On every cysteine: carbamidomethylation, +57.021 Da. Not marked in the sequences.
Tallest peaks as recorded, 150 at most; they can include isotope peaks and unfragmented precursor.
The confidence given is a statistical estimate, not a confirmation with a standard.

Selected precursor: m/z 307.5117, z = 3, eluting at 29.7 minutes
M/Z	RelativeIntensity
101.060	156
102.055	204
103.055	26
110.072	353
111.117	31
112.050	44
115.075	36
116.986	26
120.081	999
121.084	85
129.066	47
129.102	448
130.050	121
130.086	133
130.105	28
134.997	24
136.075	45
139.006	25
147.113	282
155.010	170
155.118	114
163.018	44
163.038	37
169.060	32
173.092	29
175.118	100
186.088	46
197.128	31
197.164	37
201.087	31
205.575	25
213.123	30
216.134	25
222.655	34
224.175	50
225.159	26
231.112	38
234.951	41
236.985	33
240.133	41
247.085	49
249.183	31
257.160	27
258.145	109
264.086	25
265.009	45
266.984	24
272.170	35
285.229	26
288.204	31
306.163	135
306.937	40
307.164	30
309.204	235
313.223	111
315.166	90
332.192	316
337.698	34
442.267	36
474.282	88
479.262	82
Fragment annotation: 147.113 -> y1+ +K, 332.192 -> y3+ +GQ, 479.262 -> y4+ +F, 240.133 -> y4++, 313.223 -> b3+ +KIA, 442.267 -> b4+ +E, 129.102 -> y1-H2O+, 130.086 -> y1-NH3+, 257.160 -> y2-H2O+, 258.145 -> y2-NH3+, 315.166 -> y3-NH3+, 224.175 -> b2-H2O+, 225.159 -> b2-NH3+, 213.123 -> b4-NH3++, 285.229 -> a3+, 173.092 -> AE-CO internal, 186.088 -> GQ internal, 201.087 -> AE internal, 102.055 -> imm E, 120.081 -> imm F, 121.084 -> imm F M+1, 130.105 -> y1-H2O+ M+1
Candidate peptides: {"KIAEFGQK": "fairly high"}
Modifications: none
Molecular formula: C42H69N11O12
Precursor mass error: +0.6 ppm
Matched intensity: 56%
Cleavages seen: 4 of 7
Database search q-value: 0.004
Order not fixed by the main ion series: K1-A3, G6-Q7

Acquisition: The digest was prepared with trypsin. The mass spectrometer used was Q Exactive HF, with HCD as the fragmentation method.